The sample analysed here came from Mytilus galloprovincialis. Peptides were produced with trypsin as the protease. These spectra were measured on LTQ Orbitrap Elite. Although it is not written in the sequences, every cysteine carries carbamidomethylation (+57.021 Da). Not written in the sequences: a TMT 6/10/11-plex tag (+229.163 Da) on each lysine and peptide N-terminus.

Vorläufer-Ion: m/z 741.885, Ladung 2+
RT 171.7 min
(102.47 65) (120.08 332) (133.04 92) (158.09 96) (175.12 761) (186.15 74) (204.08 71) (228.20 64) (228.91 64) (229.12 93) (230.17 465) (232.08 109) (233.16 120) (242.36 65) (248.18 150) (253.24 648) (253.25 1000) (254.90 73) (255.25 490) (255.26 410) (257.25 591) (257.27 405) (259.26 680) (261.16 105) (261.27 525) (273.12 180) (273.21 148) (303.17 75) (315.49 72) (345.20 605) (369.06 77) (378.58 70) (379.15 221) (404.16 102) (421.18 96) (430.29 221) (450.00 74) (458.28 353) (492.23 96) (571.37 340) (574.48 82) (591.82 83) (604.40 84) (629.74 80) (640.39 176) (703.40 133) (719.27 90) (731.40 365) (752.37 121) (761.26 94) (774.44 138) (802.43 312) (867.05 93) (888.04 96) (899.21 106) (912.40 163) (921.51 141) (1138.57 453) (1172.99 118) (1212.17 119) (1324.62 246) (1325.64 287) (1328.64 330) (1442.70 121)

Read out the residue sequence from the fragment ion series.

The precursor m/z of 741.885 at charge 2+ translates to a neutral mass of 1481.755 Da.

The y series is read from the C-terminus and starts from water plus a proton (19.018):
y1 175.12: +156.10 = R
y3 421.18: +246.06 = possibly D + M (order not shown)
y 752.37: +331.19 = unidentified residues
y 912.40: +160.03 = C(+57.02)
y 1138.57: +226.17 = maybe L/I + L/I
The last y ion falls 344.19 short of MH+, which corresponds to D with the terminal +229.16

b-ion ladder, read starting at the N-terminus, from a single proton (1.007):
b1 345.20: +344.19 = D with the terminal +229.16
b2 458.28: +113.08 = L/I
b3 571.37: +113.09 = L/I
b4 731.40: +160.03 = C(+57.02)
b5 802.43: +71.03 = A

Joining the ladders at b 802.43 and y 421.18: 260.16 = possibly F + L/I (order not shown)

The steps fix DLLCA<260.16><246.06>R, where a mass stands for residues that they leave open. I and L are not distinguished.

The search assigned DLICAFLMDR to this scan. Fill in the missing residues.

FL weighs 260.152, for the gap of 260.16.
MD weighs 246.067, for the gap of 246.06.
The whole peptide comes to 1481.757 Da, against 1481.755 measured.

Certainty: 99%
Ions assigned:
immonium F 120.08
immonium C(cam) 133.04
y1-17 158.09
y1 175.12
whole tag 230.17
y2-17 273.12
b1 345.20
int(CAF) 379.15
y3-17 404.16
y3 421.18
a2 430.29
b2 458.28
int(ICAF) 492.23
b3 571.37
a4 703.40
b4 731.40
y6 752.37
a5 774.44
b5 802.43
y7 912.40
y9 1138.57